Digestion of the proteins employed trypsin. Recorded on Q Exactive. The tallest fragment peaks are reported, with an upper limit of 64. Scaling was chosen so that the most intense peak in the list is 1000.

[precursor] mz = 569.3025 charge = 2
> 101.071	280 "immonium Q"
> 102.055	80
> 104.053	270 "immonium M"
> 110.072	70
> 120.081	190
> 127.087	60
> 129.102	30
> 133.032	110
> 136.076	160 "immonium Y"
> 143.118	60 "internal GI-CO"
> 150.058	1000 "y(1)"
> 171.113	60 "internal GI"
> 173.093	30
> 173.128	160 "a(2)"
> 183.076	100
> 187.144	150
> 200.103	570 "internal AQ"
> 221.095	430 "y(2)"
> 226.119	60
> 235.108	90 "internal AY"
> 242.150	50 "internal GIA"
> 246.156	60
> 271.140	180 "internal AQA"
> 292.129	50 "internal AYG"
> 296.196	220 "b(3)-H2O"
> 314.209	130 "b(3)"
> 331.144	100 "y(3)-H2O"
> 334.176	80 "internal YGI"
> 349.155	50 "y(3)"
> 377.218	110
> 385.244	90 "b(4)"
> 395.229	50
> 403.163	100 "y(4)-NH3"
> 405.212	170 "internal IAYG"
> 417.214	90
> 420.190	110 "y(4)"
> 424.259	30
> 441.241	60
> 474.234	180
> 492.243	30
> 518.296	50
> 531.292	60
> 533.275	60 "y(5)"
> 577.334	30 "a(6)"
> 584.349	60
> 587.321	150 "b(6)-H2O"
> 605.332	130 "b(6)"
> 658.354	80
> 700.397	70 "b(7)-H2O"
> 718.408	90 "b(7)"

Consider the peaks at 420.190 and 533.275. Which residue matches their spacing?
Gap: 113.085 | Match: leucine or isoleucine (L/I) | Residue mass: 113.084

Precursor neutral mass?
By the relation M = (m/z − 1.00728) × 2, M is 1136.590 Da.

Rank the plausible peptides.
LSIAYGIAQAM - 0.99